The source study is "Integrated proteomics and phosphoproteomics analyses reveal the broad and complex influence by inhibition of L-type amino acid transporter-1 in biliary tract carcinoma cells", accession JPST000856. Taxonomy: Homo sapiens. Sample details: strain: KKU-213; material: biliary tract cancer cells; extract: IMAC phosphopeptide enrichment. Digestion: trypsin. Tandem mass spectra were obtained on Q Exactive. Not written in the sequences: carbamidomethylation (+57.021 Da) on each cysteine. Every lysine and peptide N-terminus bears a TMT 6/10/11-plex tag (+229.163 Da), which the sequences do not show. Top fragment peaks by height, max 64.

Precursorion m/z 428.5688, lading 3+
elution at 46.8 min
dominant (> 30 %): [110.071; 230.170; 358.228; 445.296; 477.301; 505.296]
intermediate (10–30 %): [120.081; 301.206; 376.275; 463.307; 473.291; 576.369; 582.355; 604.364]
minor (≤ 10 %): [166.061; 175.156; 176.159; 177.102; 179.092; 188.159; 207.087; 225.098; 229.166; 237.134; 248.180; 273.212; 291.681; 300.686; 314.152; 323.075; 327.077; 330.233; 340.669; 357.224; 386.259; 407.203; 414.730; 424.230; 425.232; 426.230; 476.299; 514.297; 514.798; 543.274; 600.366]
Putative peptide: AGFVHS[Phospho]K
Confidence: 0.99
Modifications: phosphorylation on S6
Chemical formula: C50[13C]8H93N12[15N]2O16P
Theoretical neutral mass: 1282.6841 Da
Error: +0.4 ppm
Cleavages seen: 6 of 6
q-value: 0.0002
Source protein: DNA excision repair protein ERCC-6-like (ERCC6L, Q2NKX8)
Residues: 990-996
Neutral mass: 1282.685 Da
Order taken from the database: none
Ion assignments:
imm(H)	110.071
imm(F)	120.081
tag ion	230.170
internal VH	237.134
a1	273.212
y3-H3PO4^2	291.681
b1	301.206
a2	330.233
y3^2	340.669
b2	358.228
y1	376.275
y2-H3PO4	445.296
a3	477.301
b3	505.296
y2	543.274
a4	576.369
y3-H3PO4	582.355
b4	604.364